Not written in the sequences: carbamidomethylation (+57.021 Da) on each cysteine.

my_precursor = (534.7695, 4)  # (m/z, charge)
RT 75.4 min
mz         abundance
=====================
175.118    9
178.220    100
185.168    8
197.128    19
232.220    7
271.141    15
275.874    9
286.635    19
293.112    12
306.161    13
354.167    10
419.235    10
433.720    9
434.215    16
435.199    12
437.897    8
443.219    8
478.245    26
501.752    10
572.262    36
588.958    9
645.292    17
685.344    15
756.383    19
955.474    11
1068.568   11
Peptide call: QIEYEYK(gg)LAQALHEMR
Probability correct: 0.99
Lower-ranked matches: none in contention
Modifications: a diglycine remnant of ubiquitin on K7; Calculated monoisotopic mass: 2135.0470 Da; Explained intensity: 57%; Backbone bonds with an ion: 8 of 15; Protein match: Lamin-B1 (LMNB1, P20700); Location: 235-250; Protein's organism: Homo sapiens
What each peak is:
ion	m/z
y4	572.262
y8^2+	478.245
y4^2+	286.635
y6	756.383
b5-H2O	645.292
y7-NH3^2+	434.215
y5	685.344
int. AQA	271.141
y2	306.161
y3	435.199
int. EY	293.112
y9	1068.568
y8	955.474
b3-NH3	354.167
y1	175.118
y7-H2O^2+	433.720

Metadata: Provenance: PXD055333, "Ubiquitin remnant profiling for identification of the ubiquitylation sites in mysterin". Organism(s): Homo sapiens. Digestion was done with trypsin. Spectra were acquired by HCD fragmentation; the instrument was Orbitrap Fusion Lumos.